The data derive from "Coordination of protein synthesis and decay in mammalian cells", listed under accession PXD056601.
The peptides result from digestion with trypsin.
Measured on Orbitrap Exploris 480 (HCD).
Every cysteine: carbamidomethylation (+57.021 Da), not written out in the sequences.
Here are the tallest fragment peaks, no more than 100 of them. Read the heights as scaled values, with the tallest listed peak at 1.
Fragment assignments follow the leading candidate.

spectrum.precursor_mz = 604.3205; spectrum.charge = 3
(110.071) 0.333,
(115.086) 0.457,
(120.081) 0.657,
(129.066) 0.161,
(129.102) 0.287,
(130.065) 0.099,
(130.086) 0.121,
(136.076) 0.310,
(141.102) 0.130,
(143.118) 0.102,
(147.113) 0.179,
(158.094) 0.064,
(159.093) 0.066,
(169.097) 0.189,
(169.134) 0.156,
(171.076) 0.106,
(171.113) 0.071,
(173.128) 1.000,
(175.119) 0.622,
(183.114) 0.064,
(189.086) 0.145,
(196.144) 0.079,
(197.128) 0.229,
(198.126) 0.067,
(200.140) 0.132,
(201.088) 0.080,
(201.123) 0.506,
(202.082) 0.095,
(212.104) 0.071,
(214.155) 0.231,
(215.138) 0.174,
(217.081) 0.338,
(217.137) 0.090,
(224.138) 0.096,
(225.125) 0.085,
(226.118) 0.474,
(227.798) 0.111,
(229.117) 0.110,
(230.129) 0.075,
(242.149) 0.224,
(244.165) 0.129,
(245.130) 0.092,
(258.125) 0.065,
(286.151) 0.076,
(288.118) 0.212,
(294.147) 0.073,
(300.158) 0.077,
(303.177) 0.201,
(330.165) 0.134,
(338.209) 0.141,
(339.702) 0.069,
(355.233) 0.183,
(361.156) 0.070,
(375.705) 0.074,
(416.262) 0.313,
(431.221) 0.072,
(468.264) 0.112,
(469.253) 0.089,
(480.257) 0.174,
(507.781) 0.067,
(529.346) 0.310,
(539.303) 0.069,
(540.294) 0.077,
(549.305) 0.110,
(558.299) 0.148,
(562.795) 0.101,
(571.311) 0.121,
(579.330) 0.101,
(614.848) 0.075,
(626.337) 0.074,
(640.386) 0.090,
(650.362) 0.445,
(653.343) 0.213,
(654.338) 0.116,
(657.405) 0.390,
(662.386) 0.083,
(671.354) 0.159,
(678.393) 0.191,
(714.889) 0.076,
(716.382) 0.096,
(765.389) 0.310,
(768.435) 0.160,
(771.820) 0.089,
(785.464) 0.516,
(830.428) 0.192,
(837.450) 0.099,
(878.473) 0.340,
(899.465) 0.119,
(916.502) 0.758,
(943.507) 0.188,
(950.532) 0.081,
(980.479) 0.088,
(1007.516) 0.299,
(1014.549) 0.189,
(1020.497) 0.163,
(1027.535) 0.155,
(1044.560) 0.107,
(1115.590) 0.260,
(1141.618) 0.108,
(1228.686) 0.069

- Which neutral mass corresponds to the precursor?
  (m/z − 1.00728) × 3 = 1809.940 Da.

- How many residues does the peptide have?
  Its length is 15 residues.

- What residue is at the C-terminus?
  Residue: arginine (R).

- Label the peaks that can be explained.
  175.119 is y1, 303.177 is y2, 416.262 is y3, 529.346 is y4, 657.405 is y5, 785.464 is y6, 916.502 is y7, 1044.560 is y8, 1141.618 is y9, 571.311 is y9++, 225.125 is b2, 338.209 is b3, 158.094 is y1-NH3, 286.151 is y2-NH3, 768.435 is y6-NH3, 1027.535 is y8-NH3, 562.795 is y9-NH3++, 197.128 is a2, 355.233 is int. QLI

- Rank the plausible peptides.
  #1 (pyro)-QLIM(ox)ANPQMQQLIQR (probable)

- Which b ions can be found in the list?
  b2 and b3.

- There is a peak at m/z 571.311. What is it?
  The ion observed at m/z 571.311 is y9++. It represents the last 9 residues (PQMQQLIQR), charge 2+.

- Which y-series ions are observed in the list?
  y1, y2, y3, y4, y5, y6, y7, y8 and y9.

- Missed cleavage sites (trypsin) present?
  Count: 0.